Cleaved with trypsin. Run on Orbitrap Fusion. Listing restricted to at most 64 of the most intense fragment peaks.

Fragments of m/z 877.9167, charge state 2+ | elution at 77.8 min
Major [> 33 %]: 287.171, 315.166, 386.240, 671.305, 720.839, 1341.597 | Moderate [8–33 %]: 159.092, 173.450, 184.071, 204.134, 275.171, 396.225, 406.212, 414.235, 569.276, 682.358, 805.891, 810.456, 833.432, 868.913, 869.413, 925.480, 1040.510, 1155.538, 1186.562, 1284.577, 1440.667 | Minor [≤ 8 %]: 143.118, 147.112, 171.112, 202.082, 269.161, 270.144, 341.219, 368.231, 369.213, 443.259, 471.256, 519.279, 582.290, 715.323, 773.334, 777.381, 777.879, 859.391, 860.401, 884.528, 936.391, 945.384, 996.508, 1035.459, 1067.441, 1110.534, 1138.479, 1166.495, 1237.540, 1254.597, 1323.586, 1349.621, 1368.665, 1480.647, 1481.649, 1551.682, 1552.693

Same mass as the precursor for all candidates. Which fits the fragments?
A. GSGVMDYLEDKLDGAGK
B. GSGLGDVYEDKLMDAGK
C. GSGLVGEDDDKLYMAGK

Candidate C. Matched fragment ions of the b and y series: 9 for A, 11 for B and 26 for C.

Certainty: secure, 99%
What each peak is:
internal GL-CO 143.12
y1 147.11
internal GL 171.11
b3-H2O 184.07
b3 202.08
y2 204.13
y3 275.17
a4 287.17
b4 315.17
a5 386.24
b5-H2O 396.23
y4 406.21
b5 414.24
a6 443.26
b6 471.26
y5 569.28
b7-H2O 582.29
y12^2 671.31
y6 682.36
b8 715.32
y13^2 720.84
y14^2 777.38
y14^2 isotope 777.88
y15^2 805.89
y7 810.46
prec-H2O^2 868.91
prec-H2O^2 isotope 869.41
y8 925.48
b10 945.38
y9 1040.51
y10 1155.54
b12 1186.56
y11 1284.58
y12-H2O 1323.59
y12 1341.60
b13 1349.62
y13 1440.67
b14 1480.65
b14 isotope 1481.65